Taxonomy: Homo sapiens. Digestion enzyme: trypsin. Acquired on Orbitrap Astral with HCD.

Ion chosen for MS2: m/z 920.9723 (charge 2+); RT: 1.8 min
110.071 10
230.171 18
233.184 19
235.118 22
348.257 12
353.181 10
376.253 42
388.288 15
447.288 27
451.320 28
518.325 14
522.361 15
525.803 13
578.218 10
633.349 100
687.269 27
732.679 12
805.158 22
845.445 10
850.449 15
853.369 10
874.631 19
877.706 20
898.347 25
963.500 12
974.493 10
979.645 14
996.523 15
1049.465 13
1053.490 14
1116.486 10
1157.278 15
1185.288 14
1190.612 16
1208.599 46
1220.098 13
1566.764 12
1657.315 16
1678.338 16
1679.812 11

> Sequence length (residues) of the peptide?
Residue count: 11.

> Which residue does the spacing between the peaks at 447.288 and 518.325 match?
The gap is 71.037, which matches alanine (A), residue mass 71.037.

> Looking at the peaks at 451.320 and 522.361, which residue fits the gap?
The two peaks differ by 71.041; this matches alanine (A), residue mass 71.037.

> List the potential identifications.
[TMTpro]-AAADPHEC[Carbamidomethyl]YAK[TMTpro] (high, 99%)

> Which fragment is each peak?
451.320 = y1, 522.361 = y2, 845.445 = y4, 974.493 = y5, 1208.599 = y7, 376.253 = b1, 447.288 = b2, 518.325 = b3, 633.349 = b4, 996.523 = b7, 1190.612 = y7-H2O, 348.257 = a1, 235.118 = int. PH, 110.071 = imm H